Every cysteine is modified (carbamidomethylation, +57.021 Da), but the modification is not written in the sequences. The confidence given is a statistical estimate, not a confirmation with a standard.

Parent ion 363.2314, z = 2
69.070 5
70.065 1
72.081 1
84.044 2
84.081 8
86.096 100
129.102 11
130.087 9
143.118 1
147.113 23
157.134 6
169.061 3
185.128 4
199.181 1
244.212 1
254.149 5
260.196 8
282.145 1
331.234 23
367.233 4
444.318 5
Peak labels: 84.044 [a1], 84.081 [imm(K-NH3)], 86.096 [imm(L/I)], 129.102 [y1-H2O], 130.087 [y1-NH3], 147.113 [y1], 157.134 [int. IA-CO], 169.061 [b2], 185.128 [int. IA], 254.149 [a3], 260.196 [y2], 282.145 [b3], 331.234 [y3], 444.318 [y4]
Interpretation: (-17.03)-QGLIALK (confidence 0.50); else (-17.03)-QGIIALK (confidence 0.50)
The sequence fits with Ile and with Leu.
Precursor neutral mass: 724.448 Da

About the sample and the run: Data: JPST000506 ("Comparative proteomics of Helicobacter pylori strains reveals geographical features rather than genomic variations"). Sample conditions: organism: Helicobacter pylori. Proteins were subjected to digestion with trypsin.